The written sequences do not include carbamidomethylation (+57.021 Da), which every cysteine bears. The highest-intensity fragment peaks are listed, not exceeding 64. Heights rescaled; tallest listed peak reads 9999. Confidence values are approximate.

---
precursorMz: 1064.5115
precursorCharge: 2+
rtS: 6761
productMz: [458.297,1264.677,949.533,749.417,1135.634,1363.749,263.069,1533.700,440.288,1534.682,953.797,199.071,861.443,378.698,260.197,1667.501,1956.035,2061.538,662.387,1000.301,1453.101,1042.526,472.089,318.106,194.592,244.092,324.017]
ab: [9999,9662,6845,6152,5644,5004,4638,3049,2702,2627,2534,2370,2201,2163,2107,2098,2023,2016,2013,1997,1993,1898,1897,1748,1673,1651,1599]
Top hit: M(ox)DSTANEVESVTVSGFPTLK
Est. probability: 0.90
Chemical formula: C90H146N22O35S
Calculated mass: 2127.0042 Da
Precursor mass error: +2.0 ppm
Backbone bonds with an ion: 9 of 19
Species: Sparus aurata
Neutral mass: 2127.008 Da
Order taken from the database: M1-D2, S3-E7, S10-V11, T12-V13, G15-F16, P17-T18, L19-K20
Ions assigned: y2 (260.197), y4 (458.297), y6 (662.387), y7 (749.417), y9 (949.533), y11 (1135.634), y12 (1264.677), y13 (1363.749), b2 (263.069), y4-H2O (440.288), b2-CH4SO (199.071), int. NE (244.092)

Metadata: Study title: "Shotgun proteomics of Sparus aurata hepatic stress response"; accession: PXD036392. Source organism: Sparus aurata. Proteolysis was carried out with trypsin. What were the spectra measured on? Q Exactive.